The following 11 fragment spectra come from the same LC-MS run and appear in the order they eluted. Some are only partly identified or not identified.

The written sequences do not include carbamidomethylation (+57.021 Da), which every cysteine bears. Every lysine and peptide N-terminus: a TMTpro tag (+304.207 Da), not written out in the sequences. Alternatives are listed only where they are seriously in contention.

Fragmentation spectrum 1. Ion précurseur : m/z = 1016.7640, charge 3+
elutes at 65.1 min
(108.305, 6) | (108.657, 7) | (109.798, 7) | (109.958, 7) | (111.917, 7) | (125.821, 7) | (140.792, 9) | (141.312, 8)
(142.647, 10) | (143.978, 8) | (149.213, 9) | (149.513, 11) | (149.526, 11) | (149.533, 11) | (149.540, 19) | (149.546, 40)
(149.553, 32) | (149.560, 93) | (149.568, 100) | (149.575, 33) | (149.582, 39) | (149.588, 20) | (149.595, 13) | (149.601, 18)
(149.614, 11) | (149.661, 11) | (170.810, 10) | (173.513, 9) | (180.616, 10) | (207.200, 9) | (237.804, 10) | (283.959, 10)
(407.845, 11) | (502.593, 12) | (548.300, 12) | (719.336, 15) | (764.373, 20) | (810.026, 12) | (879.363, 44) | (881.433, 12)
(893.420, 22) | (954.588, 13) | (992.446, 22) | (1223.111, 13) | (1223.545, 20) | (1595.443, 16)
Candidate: AGDSEENTDTGNTDDTELCAEESQR - very likely
Precursor error: -0.2 ppm | Matched intensity: 18% | Bond coverage: 7 of 24 | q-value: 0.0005 | Precursor neutral mass: 3047.270 Da | Order not fixed by the main ion series: A1-D3, S4-E5, N7-D9, T10-E17, A20-R25
Labelled peaks: y7+ = 879.363; b6+ = 893.420; y8+ = 992.446; b5+ = 764.373; b9+ = 1223.545; y6+ = 719.336; b3+ = 548.300

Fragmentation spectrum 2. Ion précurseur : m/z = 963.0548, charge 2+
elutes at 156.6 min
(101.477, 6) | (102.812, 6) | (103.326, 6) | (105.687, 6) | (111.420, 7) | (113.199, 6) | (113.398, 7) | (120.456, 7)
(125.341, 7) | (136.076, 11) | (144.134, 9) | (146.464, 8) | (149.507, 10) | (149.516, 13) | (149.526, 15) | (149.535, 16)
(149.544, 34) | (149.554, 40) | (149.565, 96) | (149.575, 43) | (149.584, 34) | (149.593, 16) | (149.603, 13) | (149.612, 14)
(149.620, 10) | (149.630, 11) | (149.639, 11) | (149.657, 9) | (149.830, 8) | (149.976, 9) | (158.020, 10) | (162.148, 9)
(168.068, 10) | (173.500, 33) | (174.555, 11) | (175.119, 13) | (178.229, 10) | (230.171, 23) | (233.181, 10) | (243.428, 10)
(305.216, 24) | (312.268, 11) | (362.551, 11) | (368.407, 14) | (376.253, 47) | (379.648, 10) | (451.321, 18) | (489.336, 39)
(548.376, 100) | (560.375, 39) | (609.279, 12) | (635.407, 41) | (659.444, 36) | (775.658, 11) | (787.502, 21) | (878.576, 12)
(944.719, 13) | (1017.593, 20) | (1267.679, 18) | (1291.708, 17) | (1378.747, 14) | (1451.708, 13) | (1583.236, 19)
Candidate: ALAVGATECISPK - near certain
Precursor error: +0.1 ppm | Matched intensity: 32% | Bond coverage: 9 of 12 | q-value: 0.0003 | Precursor neutral mass: 1924.095 Da | Order not fixed by the main ion series: G5-A6, T7-E8, C9-I10
Labelled peaks: y2+ = 548.376; b1+ = 376.253; y3+ = 635.407; b3+ = 560.375; b2+ = 489.336; b4+ = 659.444; tag ion = 305.216; b6+ = 787.502; b8+ = 1017.593; y1+ = 451.321

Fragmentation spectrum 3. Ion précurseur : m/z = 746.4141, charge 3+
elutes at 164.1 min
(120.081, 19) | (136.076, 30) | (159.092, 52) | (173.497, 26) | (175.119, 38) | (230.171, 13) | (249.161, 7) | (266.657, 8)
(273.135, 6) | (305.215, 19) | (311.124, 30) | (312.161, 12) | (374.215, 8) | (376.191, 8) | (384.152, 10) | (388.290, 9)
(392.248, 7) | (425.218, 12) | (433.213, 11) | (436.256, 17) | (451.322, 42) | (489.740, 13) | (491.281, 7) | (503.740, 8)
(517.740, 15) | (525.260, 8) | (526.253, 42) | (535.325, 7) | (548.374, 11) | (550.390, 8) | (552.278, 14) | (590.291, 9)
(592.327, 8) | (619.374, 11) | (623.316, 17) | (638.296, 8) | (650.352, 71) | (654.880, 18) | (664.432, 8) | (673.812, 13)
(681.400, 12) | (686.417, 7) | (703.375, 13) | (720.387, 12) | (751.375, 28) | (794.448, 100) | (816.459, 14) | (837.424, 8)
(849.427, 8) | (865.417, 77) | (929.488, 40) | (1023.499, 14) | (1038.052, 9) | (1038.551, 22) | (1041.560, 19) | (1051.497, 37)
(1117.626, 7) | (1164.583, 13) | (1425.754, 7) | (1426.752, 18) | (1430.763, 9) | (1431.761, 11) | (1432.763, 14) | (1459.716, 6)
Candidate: MVDPEKPQLGMIDR - very likely
Precursor error: -0.0 ppm | Matched intensity: 27% | Bond coverage: 6 of 13 | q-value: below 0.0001 | Precursor neutral mass: 2236.220 Da | Order not fixed by the main ion series: P4-E5, P7-D13
Labelled peaks: y11++ = 794.448; b3+ = 650.352; y8+ = 929.488; y1+ = 175.119; tag ion = 305.215; b6++ = 654.880; b1+ = 436.256; y9++ = 681.400; b2+ = 535.325

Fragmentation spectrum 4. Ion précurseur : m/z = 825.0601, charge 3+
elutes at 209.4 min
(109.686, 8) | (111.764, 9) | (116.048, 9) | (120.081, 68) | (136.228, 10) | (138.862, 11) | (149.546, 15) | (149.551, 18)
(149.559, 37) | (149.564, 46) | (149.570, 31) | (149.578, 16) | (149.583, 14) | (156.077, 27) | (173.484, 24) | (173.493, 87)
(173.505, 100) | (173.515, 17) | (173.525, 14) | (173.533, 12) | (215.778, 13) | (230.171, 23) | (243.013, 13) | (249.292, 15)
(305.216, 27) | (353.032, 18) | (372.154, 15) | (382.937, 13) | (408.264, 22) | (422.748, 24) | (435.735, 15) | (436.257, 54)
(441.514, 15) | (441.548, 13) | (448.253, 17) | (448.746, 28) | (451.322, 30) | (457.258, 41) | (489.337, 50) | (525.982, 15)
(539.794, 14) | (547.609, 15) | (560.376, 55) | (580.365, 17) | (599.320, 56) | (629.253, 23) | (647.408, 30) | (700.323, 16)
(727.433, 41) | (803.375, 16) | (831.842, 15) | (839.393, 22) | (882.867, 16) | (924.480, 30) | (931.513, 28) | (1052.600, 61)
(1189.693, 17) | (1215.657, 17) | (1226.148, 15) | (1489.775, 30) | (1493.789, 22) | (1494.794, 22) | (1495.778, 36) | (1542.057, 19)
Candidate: ALASNTSFFSGCSPIQEESH - very likely
Precursor error: +1.3 ppm | Matched intensity: 21% | Bond coverage: 7 of 19 | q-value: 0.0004 | Precursor neutral mass: 2472.158 Da | Order not fixed by the main ion series: A1-L2, N5-S13, P14-I15, Q16-E17, E18-S19
Labelled peaks: imm. F = 120.081; b3+ = 560.376; b2+ = 489.337; b4+ = 647.408; b7-H2O+ = 931.513; y1+ = 156.077; tag ion = 305.216; y5+ = 629.253; y7+ = 839.393; y3+ = 372.154
Probably co-isolated: MYPIDFEK, charge 2, m/z 825.96; its peaks: y1+ = 451.322; y2+ = 580.365; b2+ = 599.320; y3+ = 727.433; b5+ = 924.480; y6+ = 1052.600; y7+ = 1215.657

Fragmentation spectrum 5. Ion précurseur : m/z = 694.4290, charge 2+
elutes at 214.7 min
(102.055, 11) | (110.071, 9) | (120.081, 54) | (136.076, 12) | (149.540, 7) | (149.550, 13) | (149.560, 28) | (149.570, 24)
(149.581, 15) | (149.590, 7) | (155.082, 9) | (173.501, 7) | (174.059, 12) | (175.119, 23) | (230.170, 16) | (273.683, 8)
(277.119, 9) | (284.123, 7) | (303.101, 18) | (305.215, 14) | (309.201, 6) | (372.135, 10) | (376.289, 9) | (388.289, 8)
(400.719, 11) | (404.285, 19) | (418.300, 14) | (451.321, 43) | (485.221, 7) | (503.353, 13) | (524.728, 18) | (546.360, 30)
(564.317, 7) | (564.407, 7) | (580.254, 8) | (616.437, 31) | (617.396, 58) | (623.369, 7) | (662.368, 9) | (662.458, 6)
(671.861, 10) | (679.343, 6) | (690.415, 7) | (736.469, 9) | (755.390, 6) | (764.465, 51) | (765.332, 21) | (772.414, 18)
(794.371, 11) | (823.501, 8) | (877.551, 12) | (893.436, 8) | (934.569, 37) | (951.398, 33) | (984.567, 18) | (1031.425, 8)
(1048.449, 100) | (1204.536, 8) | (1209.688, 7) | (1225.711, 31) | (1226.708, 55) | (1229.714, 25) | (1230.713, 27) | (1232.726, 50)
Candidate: VVLPCNLLR - very likely
Precursor error: +6.7 ppm | Matched intensity: 13% | Bond coverage: 4 of 8 | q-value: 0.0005 | Precursor neutral mass: 1386.843 Da | Order not fixed by the main ion series: P4-L8
Labelled peaks: b3+ = 616.437; y1+ = 175.119; b1+ = 404.285; y8+ = 984.567; y6+ = 772.414; tag ion = 305.215; b2+ = 503.353; a1+ = 376.289; y6-NH3+ = 755.390

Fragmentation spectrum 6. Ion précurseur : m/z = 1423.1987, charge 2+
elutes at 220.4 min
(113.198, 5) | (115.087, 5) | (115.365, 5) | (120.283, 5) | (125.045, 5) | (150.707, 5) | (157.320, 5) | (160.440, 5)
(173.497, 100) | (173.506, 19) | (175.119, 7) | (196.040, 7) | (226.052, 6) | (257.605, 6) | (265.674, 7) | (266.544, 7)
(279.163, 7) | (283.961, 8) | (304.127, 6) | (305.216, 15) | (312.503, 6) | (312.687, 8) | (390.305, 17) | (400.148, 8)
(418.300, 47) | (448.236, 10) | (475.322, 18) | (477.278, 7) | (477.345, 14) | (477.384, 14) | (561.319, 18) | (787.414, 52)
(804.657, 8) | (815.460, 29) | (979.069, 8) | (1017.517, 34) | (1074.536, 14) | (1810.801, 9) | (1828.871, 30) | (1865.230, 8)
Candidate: LGPQDSDPTEANLESAEPELCIR - very likely
Precursor error: +2.0 ppm | Matched intensity: 49% | Bond coverage: 9 of 22 | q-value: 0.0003 | Precursor neutral mass: 2844.383 Da | Order not fixed by the main ion series: P3-D5, S6-D7, P8-E14, S15-E17, P18-E19, C21-I22
Labelled peaks: y6+ = 787.414; b1+ = 418.300; b7+ = 1017.517; y16+ = 1828.871; b5+ = 815.460; y4+ = 561.319; b2+ = 475.322; a1+ = 390.305; tag ion = 305.216; y9+ = 1074.536; y3+ = 448.236; y1+ = 175.119

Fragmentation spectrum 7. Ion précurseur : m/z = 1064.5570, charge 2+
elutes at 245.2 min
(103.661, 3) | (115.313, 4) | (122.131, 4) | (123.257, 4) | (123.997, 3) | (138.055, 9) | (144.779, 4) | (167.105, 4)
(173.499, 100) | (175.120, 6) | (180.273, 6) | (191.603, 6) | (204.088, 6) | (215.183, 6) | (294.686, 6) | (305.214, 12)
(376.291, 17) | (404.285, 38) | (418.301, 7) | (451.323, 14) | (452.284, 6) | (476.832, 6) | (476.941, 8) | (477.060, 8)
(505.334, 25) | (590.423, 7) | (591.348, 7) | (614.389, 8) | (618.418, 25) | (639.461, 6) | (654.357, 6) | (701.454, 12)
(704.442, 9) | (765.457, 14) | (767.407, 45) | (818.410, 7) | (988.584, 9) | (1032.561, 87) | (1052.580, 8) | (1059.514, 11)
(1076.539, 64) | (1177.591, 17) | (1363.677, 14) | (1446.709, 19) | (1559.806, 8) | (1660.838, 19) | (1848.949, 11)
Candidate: VTIM(+15.99)WTPPDSVVSGYR - near certain
Precursor error: -0.0 ppm | Matched intensity: 62% | Bond coverage: 8 of 15 | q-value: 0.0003 | Precursor neutral mass: 2127.099 Da | Order not fixed by the main ion series: P7-D9, S10-Y15
Labelled peaks: p-CH4SO++ = 1032.561; y10+ = 1076.539; y7+ = 767.407; b1+ = 404.285; b2+ = 505.334; b3+ = 618.418; y15-CH4SO+ = 1660.838; y13-CH4SO+ = 1446.709; a1+ = 376.291; y11+ = 1177.591; y12+ = 1363.677; b4+ = 765.457; b4-CH4SO+ = 701.454; tag ion = 305.214; y10-NH3+ = 1059.514; b6-CH4SO+ = 988.584; b6+ = 1052.580; a3+ = 590.423; y1+ = 175.120

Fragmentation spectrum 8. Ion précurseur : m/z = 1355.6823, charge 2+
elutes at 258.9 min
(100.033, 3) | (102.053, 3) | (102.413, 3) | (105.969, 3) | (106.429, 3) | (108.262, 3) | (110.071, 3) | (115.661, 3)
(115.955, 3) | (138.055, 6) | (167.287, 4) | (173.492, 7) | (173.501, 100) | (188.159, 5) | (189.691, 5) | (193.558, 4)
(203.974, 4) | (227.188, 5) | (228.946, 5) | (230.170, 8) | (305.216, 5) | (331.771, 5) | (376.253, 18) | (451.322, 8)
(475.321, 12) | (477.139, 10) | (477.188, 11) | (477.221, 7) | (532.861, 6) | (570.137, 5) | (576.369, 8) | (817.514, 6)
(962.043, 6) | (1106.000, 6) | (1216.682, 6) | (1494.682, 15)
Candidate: AVTLQGNLDPCALYASEEEIGR - toss-up
Precursor neutral mass: 2709.350 Da
Labelled peaks: b1+ = 376.253; y13+ = 1494.682; b2+ = 475.321; b3+ = 576.369; b9+ = 1216.682; b5+ = 817.514; tag ion = 305.216

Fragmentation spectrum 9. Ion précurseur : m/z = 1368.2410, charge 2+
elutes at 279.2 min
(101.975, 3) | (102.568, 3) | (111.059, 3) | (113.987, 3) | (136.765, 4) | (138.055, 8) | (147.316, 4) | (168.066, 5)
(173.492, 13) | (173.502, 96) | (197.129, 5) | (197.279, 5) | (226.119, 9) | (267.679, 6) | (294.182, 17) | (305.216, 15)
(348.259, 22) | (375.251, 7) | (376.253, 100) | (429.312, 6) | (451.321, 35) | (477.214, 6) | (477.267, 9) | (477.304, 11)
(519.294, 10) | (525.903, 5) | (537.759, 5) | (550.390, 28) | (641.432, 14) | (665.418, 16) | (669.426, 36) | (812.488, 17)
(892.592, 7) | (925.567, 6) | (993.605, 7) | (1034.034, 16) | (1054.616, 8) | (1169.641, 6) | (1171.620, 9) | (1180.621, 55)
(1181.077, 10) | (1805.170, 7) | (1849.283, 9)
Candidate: APPVPGAVSGGSGEVDELFDVK - very likely
Precursor error: -0.0 ppm | Matched intensity: 65% | Bond coverage: 10 of 21 | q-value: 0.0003 | Precursor neutral mass: 2734.467 Da | Order not fixed by the main ion series: P2-V4, P5-V8, S9-V15
Labelled peaks: b1+ = 376.253; y21++ = 1180.621; b4+ = 669.426; y1+ = 451.321; y2+ = 550.390; a1+ = 348.259; y4+ = 812.488; internal PPV = 294.182; y18++ = 1034.034; y3+ = 665.418; tag ion = 305.216; a4+ = 641.432; internal PPVPGA = 519.294; y21-H2O++ = 1171.620; internal PGA = 226.119; y6+ = 1054.616; b8+ = 993.605; y7+ = 1169.641; y5+ = 925.567; internal PV = 197.129

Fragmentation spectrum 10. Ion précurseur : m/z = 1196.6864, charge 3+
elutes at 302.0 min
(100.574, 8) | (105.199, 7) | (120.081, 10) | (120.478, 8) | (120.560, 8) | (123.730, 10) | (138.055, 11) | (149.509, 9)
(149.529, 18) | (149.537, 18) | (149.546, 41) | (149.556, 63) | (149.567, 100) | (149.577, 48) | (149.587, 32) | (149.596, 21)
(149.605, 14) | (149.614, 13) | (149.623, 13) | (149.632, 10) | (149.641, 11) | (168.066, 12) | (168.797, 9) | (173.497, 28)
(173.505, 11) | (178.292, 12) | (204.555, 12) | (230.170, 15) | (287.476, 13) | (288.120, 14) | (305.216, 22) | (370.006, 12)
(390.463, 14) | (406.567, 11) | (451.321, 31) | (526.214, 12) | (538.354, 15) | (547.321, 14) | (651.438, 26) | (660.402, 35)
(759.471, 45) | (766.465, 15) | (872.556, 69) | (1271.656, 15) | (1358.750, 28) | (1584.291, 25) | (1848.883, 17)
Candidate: QNIVLPPDDKGELDLPLENLDLSK - very likely
Precursor error: +2.6 ppm | Matched intensity: 30% | Bond coverage: 8 of 23 | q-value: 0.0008 | Precursor neutral mass: 3587.037 Da | Order not fixed by the main ion series: Q1-N2, P6-L20
Labelled peaks: b5+ = 872.556; b4+ = 759.471; b3+ = 660.402; y1+ = 451.321; y19++ = 1358.750; y3+ = 651.438; tag ion = 305.216; y2+ = 538.354; y4+ = 766.465; b2+ = 547.321

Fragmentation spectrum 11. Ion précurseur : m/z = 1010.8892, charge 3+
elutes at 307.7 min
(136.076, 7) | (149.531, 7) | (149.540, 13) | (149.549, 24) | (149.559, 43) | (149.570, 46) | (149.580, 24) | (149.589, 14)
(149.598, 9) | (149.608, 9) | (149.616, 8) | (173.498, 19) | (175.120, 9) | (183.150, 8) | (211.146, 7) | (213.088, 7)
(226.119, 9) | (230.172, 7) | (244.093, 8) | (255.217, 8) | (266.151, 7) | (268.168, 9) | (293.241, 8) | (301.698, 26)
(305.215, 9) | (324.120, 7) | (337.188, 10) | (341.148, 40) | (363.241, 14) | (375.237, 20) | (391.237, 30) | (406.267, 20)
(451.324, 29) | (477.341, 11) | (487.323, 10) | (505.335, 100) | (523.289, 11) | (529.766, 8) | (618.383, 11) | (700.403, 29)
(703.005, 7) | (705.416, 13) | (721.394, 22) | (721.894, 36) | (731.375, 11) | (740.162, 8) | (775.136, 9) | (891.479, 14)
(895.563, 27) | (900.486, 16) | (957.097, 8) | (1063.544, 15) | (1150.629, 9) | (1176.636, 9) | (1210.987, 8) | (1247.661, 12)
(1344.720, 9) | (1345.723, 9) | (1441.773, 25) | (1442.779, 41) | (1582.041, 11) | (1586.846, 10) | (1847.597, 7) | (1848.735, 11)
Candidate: TVPPPVPQDPLGSPPALYAEPLDSLR - very likely
Precursor error: +2.0 ppm | Matched intensity: 50% | Bond coverage: 12 of 25 | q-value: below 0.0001 | Precursor neutral mass: 3029.646 Da | Order not fixed by the main ion series: P3-V6, P7-S13, A19-E20, P21-D23, S24-L25
Labelled peaks: b2+ = 505.335; y13+ M+1 = 1442.779; internal PQD = 341.148; y13++ M+1 = 721.894; internal VPPP = 391.237; y6+ = 700.403; b6+ = 895.563; y13+ = 1441.773; y13++ = 721.394; y3+ = 375.237; b1+ = 406.267; y8+ = 900.486; y9+ = 1063.544; y11+ = 1247.661; a2+ = 477.341; b2-H2O+ = 487.323; y1+ = 175.120; internal PLG = 268.168; y12+ M+1 = 1345.723; tag ion = 305.215; y10+ = 1176.636; y12+ = 1344.720; imm. Y = 136.076; internal PPA = 266.151

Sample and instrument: The sample material stems from Mus musculus. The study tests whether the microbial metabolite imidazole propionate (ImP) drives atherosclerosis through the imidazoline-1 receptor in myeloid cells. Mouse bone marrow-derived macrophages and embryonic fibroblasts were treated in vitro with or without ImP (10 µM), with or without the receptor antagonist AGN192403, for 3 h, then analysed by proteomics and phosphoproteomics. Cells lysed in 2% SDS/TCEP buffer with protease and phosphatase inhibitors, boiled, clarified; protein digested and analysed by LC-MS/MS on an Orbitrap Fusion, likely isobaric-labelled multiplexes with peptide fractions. Digestion: trypsin. Fragmentation was carried out by HCD, with Orbitrap Fusion as the instrument.